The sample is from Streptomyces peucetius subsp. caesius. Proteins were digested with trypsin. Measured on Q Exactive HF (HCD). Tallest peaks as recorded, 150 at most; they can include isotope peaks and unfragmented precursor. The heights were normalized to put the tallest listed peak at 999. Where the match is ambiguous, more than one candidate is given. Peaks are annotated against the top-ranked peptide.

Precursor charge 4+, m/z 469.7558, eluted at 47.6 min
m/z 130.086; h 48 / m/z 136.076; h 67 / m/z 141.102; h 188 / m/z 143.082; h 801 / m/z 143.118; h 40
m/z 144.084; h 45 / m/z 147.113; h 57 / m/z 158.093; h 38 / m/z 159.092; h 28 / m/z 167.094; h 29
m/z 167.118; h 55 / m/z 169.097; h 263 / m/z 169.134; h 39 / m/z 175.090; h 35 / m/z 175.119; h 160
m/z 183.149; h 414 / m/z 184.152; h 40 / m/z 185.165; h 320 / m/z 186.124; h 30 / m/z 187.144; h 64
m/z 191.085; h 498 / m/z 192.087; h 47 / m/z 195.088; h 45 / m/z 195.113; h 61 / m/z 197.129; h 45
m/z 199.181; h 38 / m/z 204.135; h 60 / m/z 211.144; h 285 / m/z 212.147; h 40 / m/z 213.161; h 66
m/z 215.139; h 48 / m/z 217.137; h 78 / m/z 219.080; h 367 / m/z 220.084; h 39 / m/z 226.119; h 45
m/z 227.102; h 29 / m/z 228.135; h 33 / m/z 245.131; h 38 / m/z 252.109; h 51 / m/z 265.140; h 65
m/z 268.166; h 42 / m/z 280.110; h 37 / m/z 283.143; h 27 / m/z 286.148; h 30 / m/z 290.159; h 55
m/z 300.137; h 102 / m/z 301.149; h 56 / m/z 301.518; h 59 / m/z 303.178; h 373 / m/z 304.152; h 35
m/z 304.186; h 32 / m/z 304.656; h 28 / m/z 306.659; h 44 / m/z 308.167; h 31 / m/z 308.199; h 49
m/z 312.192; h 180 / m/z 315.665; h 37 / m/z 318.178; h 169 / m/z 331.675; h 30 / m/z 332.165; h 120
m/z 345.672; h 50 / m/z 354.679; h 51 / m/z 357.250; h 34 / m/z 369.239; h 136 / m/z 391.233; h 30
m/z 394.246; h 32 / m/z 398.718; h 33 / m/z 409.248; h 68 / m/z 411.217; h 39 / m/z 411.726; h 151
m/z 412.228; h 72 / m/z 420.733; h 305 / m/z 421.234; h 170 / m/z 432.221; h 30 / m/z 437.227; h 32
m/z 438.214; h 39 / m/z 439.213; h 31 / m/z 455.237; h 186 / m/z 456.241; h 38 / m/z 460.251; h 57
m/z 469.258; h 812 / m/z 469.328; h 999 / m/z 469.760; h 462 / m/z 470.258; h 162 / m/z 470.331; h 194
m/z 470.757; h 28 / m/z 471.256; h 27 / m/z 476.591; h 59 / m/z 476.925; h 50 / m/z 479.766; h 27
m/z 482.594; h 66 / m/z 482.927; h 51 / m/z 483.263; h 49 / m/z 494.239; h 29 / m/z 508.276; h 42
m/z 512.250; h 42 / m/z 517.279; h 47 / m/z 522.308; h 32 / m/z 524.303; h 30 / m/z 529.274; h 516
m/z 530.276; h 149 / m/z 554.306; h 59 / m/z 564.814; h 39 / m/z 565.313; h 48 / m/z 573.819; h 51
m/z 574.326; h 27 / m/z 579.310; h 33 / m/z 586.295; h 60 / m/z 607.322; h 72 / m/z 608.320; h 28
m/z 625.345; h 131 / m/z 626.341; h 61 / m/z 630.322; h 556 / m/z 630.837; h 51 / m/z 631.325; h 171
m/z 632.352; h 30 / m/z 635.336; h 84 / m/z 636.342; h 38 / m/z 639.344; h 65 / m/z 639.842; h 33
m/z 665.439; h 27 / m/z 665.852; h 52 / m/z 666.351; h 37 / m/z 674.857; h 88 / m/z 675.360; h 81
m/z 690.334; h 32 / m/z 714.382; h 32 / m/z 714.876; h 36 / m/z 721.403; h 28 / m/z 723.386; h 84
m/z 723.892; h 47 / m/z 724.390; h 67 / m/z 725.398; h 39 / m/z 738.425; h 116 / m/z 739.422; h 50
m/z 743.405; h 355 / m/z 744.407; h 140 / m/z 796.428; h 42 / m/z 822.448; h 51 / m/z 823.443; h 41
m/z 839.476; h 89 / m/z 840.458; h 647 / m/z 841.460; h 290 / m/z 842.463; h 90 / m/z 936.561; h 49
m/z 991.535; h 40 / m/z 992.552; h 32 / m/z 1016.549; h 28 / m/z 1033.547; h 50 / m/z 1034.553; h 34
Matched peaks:
147.113	y1
204.135	y2
318.178	y3
455.237	y4
554.306	y5
625.345	y6
738.425	y7
839.476	y8
1033.547	y10
517.279	y10 2+
573.819	y11 2+
639.344	y12 2+
674.857	y13 2+
723.386	y14 2+
482.594	y14 3+
219.080	b2
332.165	b3
130.086	y1-NH3
186.124	y2-H2O
301.149	y3-NH3
437.227	y4-H2O
438.214	y4-NH3
721.403	y7-NH3
822.448	y8-NH3
411.726	y8-NH3 2+
479.766	y9-H2O 2+
508.276	y10-H2O 2+
564.814	y11-H2O 2+
565.313	y11-NH3 2+
630.837	y12-NH3 2+
665.852	y13-H2O 2+
714.382	y14-H2O 2+
714.876	y14-NH3 2+
191.085	a2
268.166	internal-VPA
300.137	internal-PAM
439.213	internal-MLGH
192.087	a2 isotope
220.084	b2 isotope
412.228	y8-NH3 2+ isotope
456.241	y4 isotope
482.927	y14 3+ isotope
483.263	y14 3+ 2nd isotope
574.326	y11 2+ isotope
639.842	y12 2+ isotope
666.351	y13-H2O 2+ isotope
675.360	y13 2+ isotope
723.892	y14 2+ isotope
724.390	y14 2+ 2nd isotope
739.422	y7 isotope
1034.553	y10 isotope
Sequence: SMIVPAMLGHTIAVHNGK
How sure: 99%
Other possibilities: none
Chemical formula: C82H138N24O22S2 | Precursor mass error: +4.4 ppm | Share of listed intensity explained: 24% | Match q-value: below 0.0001 | Taxon: Streptomyces peucetius | Measured neutral mass: 1874.994 Da | Order not fixed by the main ion series: S1-M2, G9-H10